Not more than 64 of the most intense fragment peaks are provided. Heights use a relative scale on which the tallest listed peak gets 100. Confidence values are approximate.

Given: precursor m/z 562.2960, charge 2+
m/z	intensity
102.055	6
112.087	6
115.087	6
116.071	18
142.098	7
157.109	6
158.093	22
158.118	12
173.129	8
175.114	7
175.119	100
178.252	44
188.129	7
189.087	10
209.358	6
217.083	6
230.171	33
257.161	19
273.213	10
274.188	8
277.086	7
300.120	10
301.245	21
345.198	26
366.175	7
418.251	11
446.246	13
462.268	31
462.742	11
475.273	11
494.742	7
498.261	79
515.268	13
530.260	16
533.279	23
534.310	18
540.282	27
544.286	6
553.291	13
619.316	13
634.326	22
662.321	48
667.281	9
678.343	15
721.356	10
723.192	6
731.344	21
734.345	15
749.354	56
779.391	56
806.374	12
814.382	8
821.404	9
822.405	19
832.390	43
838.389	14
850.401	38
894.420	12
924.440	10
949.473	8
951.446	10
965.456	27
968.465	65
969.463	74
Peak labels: 102.055 (immonium E), 112.087 (immonium R-NH3), 157.109 (y1-H2O), 158.093 (y1-NH3), 175.119 (y1), 189.087 (internal TS), 217.083 (internal SE), 230.171 (cleaved tag), 257.161 (y2-NH3), 274.188 (y2), 345.198 (b1), 418.251 (a2), 446.246 (b2), 462.268 (y4), 515.268 (b3-H2O), 533.279 (b3), 553.291 (precursor-H2O++), 634.326 (a4), 662.321 (b4), 678.343 (y6), 721.356 (a5), 731.344 (b5-H2O), 749.354 (b5), 779.391 (y7), 822.405 (a6), 832.390 (b6-H2O), 850.401 (b6), 949.473 (b7)
Candidate peptides: {"(+229.16)-DTSESTVR": 0.99}
PTMs: a TMT 6/10/11-plex tag on the N-terminus | Precursor error: +4.9 ppm | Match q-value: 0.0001 | Protein: Radical SAM domain protein (Dhaf_1926, B8FR51) | Organism: Desulfitobacterium hafniense | Order not fixed by the main ion series: none

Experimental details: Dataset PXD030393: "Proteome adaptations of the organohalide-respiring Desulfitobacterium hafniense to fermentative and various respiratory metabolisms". The origin of the sample is Desulfitobacterium hafniense DCB-2. Digestion protease: trypsin. The instrument in this experiment was Orbitrap Fusion Lumos; ions were fragmented by HCD.